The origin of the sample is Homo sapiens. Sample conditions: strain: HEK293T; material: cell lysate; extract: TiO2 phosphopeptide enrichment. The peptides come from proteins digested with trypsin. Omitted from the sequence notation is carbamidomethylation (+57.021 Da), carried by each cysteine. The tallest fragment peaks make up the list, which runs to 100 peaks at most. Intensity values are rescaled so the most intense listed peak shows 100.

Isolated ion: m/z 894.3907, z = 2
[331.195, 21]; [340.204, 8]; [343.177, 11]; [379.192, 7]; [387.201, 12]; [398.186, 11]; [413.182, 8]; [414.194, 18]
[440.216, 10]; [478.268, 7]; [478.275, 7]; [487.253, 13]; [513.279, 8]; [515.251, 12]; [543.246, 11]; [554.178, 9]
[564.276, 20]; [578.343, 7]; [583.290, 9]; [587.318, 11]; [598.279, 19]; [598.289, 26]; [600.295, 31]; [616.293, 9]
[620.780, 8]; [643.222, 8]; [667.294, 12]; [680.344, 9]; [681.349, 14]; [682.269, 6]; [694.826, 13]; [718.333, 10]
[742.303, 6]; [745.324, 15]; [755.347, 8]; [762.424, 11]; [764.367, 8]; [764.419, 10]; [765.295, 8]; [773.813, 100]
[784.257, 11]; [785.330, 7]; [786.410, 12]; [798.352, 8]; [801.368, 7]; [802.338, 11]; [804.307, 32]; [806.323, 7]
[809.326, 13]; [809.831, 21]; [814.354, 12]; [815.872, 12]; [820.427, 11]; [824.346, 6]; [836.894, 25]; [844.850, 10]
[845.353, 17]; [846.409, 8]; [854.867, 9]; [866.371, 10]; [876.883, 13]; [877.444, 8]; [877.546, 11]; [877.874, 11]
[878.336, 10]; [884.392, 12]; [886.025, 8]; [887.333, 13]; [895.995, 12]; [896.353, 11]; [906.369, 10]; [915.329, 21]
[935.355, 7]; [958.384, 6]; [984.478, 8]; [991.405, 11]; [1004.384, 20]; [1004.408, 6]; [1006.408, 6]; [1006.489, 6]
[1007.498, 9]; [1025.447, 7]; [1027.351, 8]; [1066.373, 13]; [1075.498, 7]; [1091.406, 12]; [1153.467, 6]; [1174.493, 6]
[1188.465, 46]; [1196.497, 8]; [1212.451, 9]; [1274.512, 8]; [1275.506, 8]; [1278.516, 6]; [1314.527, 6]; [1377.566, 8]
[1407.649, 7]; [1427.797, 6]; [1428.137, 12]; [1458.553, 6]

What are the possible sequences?
VAAPSSSPSAEAEY[Phospho]WR
Match confidence: very high, 99%

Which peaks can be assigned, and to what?
b7	600.295
y13-NH3++	765.295
y13++	773.813
y5	804.307
y14++	809.326
y14++ isotope	809.831
y15++	844.850
y15++ isotope	845.353
y6-H2O	915.329
b11	984.478
y7	1004.384
y8	1091.406
y9	1188.465
y10	1275.506

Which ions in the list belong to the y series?
y5, y7, y8, y9, y10, y13, y14 and y15.

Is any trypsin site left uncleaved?
No.